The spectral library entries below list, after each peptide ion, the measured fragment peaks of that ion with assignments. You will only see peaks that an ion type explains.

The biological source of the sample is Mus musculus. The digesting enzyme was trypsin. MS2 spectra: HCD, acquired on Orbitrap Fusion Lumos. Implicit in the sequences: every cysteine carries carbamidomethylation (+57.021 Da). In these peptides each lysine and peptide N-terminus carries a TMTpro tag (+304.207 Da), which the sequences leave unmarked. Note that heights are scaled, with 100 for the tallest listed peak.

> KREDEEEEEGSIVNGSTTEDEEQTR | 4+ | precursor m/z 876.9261
175.119 12 y1
214.118 4 internal VN
276.167 5 y2
404.224 14 y3
533.269 15 y4
551.958 8 b8+++
569.347 12 b4++
594.973 11 b9+++
613.979 25 b10+++
633.868 5 b5++
642.990 40 b11+++
644.302 5 y5-H2O
662.311 32 y5
698.392 6 b6++
762.913 15 b7++
777.338 38 y6
827.434 16 b8++
888.372 6 y7-H2O
891.954 18 b9++
906.382 25 y7
920.466 46 b10++
954.976 80 b11-H2O++
963.981 100 b11++
1007.427 39 y8
1011.520 18 b12-H2O++
1020.523 25 b12++
1070.061 10 b13++
1108.474 25 y9
1127.077 4 b14++
1195.507 10 y10
1252.527 24 y11
1349.546 6 y12-NH3
1366.572 22 y12
1465.638 7 y13
Match confidence: confident

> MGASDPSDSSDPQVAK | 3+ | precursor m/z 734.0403
101.071 4 immonium Q
175.071 2 internal SS
185.092 5 internal PS
198.124 8 internal PQ-CO
203.066 5 internal SD
213.088 2 internal DP
226.119 54 internal PQ
228.134 2 internal QV
282.109 10 internal SDP-H2O
300.119 9 internal SDP
305.215 10 whole tag
325.187 9 internal PQV
341.146 5 internal DPQ
387.152 5 internal SDPS
408.262 3 a1
415.259 8 y5-NH3++
423.773 20 y5++
436.255 15 b1
451.320 43 y1
493.278 7 b2
522.358 93 y2
536.320 4 a3
564.314 16 b3
589.212 12 internal PSDSSD
621.427 49 y3
651.345 12 b4
748.363 3 b5-H2O
749.483 7 y4
766.374 100 b5
846.538 28 y5
932.451 3 b7-H2O
950.457 9 b7
1065.485 10 b8
1152.513 3 b9
1221.541 4 b10-H2O
1239.548 4 b10
1336.568 3 b11-H2O
1354.578 25 b11
Match confidence: confident

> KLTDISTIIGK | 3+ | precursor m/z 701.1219
305.215 57 whole tag
369.263 10 b1++
451.321 61 y1
476.329 8 b3++
508.343 83 y2
533.843 100 b4++
590.386 25 b5++
621.428 60 y3
624.897 11 b6-H2O++
633.901 32 b6++
675.419 59 b7-H2O++
684.426 48 b7++
731.963 22 b8-H2O++
734.512 16 y4
740.968 20 b8++
797.510 9 b9++
835.565 12 y5
922.593 19 y6
1035.678 17 y7
1066.680 10 b4
Match confidence: confident